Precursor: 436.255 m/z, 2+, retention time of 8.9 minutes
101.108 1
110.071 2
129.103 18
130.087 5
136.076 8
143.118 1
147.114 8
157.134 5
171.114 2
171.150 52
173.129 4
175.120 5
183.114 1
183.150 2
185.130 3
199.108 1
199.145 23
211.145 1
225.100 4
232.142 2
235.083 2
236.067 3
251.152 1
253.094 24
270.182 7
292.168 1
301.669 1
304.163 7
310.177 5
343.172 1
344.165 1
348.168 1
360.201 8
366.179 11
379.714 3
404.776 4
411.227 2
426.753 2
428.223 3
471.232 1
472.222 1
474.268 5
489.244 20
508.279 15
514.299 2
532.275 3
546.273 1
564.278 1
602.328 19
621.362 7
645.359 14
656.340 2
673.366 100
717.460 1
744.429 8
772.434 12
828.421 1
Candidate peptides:
1. VVAIEQGR - secure
Molecular formula: C37H66N12O12
Monoisotopic mass: 870.4923 Da
Intensity explained: 59%
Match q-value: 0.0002
Protein: Cell division ATP-binding protein FtsE (ftsE, A0A8S0WDZ0)
Species: Acididesulfobacillus acetoxydans
Assignments:
VA-CO internal: 143.118
AI-CO internal: 157.134
VA internal: 171.114
a2: 171.150
y1: 175.120
AI internal: 185.130
b2: 199.145
y2: 232.142
b3: 270.182
y5^2+: 301.669
y3-NH3: 343.172
y3: 360.201
y4-H2O: 471.232
y4-NH3: 472.222
y4: 489.244
y5: 602.328
y6-NH3: 656.340
y6: 673.366
y7: 772.434
Likely co-fragmented peptide: DHIPTYK (2+), giving y1 147.114, b2 253.094, y2 310.177, b3 366.179, y3 411.227, y4 508.279, b5 564.278, y5 621.362

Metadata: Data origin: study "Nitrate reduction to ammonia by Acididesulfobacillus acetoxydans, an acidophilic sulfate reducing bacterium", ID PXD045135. Species sampled: Acididesulfobacillus acetoxydans. Sample details: strain: DSM 29876; material: cells; medium: anoxic basal medium with glycerol and yeast extract; time: mid-exponential phase; treatment: nitrate as electron acceptor (20 mM nitrate). Protein digestion was performed with trypsin. Fragmentation by HCD; spectra measured on Orbitrap Exploris 480.